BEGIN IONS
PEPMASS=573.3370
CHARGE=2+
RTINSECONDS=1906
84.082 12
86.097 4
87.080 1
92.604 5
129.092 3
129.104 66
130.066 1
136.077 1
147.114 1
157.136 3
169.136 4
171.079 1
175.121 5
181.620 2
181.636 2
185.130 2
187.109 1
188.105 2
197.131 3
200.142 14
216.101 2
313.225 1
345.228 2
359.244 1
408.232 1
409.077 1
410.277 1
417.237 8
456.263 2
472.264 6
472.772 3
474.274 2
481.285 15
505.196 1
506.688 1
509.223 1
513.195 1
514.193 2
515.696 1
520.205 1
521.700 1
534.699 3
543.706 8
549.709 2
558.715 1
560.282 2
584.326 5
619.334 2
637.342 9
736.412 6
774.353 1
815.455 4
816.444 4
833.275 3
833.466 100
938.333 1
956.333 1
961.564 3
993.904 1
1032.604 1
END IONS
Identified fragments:
K-NH3 immonium	84.082
L/I immonium	86.097
Y immonium	136.077
a2	157.136
internal-PV-CO	169.136
y1	175.121
b2	185.130
internal-PV	197.131
internal-AK	200.142
b3	313.225
y3	345.228
y7-H2O++	408.232
b4	410.277
y7++	417.237
y4-H2O	456.263
y8-NH3++	472.772
y4	474.274
y8++	481.285
internal-PVYEA	560.282
y5-H2O	619.334
y5	637.342
y6	736.412
y7-H2O	815.455
y7-NH3	816.444
y7	833.466
y8	961.564
y9	1032.604
Plausible peptides:
1) LAKPVYEAVR | 0.99
Mods: none; Chemical formula: C53H88N14O14; Calculated mass: 1144.6604 Da; Error: -0.9 ppm; Explained intensity: 62%; Measured neutral mass: 1144.659 Da; Order not fixed by the main ion series: A8-V9

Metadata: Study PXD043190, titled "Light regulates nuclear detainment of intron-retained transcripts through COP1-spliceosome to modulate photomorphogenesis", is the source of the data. The sample analysed here came from Arabidopsis thaliana. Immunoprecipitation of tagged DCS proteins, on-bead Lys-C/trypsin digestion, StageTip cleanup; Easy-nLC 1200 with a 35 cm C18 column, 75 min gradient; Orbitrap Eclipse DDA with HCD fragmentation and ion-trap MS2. Recorded for this sample: genotype: DCS3 overexpression (HA tag); treatment: immunoprecipitation bait DCS3 (HA tag). Digested with trypsin. Fragmentation was done with HCD.